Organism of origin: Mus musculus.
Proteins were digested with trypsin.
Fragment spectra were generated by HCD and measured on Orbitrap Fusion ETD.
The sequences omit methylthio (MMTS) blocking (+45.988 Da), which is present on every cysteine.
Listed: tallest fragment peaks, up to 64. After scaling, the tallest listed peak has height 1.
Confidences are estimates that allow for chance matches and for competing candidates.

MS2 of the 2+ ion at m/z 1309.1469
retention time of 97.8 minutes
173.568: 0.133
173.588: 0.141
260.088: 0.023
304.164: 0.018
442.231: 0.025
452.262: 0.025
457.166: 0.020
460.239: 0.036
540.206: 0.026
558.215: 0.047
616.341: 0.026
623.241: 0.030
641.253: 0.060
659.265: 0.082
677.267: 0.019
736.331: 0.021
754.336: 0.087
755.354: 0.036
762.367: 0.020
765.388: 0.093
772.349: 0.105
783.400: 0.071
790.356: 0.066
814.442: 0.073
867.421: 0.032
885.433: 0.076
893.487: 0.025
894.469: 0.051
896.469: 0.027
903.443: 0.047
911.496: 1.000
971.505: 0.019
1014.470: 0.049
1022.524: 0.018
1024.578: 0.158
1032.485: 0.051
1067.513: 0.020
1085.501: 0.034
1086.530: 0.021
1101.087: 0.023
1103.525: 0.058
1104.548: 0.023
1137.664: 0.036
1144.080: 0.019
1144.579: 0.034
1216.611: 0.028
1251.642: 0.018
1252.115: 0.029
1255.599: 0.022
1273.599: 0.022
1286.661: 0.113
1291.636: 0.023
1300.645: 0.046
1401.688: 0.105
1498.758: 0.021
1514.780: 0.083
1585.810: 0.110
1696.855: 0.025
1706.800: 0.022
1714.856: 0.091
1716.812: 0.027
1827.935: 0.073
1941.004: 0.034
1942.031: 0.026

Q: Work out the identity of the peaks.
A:
b3 260.088
y4-H2O 442.231
internal PPTR 452.262
b6-H2O 457.166
y4 460.239
b7-H2O 558.215
y5 616.341
b8-H2O 659.265
a9 762.367
b9-H2O 772.349
b9 790.356
y7 814.442
b10-H2O 885.433
y8-H2O 893.487
y8-NH3 894.469
b10 903.443
y8 911.496
b11-H2O 1014.470
y9 1024.578
b11 1032.485
b12-H2O 1085.501
b12 1103.525
y10 1137.664
y21 2+ 1144.080
y21 2+ isotope 1144.579
b13 1216.611
y24 2+ 1251.642
y11 1286.661
precursor-NH3 2+ 1300.645
y12 1401.688
y13 1514.780
y14 1585.810
y15-H2O 1696.855
b17 1706.800
y15 1714.856
y16 1827.935
y17 1941.004

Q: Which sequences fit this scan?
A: DGSASGTTLLEALDCILPPTRPTDK
Match confidence: secure, 99%

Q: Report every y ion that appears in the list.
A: y4, y5, y7, y8, y9, y10, y11, y12, y13, y14, y15, y16, y17, y21 and y24.

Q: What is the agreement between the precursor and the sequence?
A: The calculated m/z is 1309.1460, so the error is +0.7 ppm.

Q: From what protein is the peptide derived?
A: Elongation factor 1-alpha 1 (Eef1a1, P10126), residues 220 to 244.